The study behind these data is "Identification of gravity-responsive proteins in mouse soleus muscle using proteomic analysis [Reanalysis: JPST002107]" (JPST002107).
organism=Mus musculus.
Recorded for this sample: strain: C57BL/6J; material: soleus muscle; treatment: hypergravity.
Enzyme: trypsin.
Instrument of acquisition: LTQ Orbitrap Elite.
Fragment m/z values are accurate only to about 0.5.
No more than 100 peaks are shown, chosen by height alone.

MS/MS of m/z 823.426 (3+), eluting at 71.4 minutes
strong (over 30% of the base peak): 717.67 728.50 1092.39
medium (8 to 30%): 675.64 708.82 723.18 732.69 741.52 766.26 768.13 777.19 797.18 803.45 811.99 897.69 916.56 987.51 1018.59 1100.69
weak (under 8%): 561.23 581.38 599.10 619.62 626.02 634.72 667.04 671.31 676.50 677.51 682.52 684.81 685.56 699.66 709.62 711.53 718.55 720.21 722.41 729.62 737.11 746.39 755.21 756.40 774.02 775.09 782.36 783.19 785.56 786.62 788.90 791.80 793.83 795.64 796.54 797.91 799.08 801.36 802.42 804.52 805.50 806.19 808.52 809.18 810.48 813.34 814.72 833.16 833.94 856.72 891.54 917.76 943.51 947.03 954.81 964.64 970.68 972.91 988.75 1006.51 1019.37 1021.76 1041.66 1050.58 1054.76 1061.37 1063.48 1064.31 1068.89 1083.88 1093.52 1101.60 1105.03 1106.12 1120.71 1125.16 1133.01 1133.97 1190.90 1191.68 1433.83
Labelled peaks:
ion	m/z
y19+++	728.50
b14-H2O++	732.69
b14++	741.52
y20+++	766.26
b15-H2O++	768.13
b15++	777.19
y6	803.45
y6 iso1	804.52
b17++	897.69
y7	916.56
y7 iso1	917.76
y8	987.51
y19++	1092.39
y9	1100.69
y9 iso1	1101.60
Sequence: ATLPEADGERQSILAIQNEVE(cam)K (confidence 35%); or ATLPEADGERQSILAIQNEVEK(cam) (confidence 20%); or ATLPEADGERQSILAIQNE(cam)VEK (confidence 15%); or anything else (confidence 30%)
The doubt is over which residue is modified.
Measured neutral mass: 2467.256 Da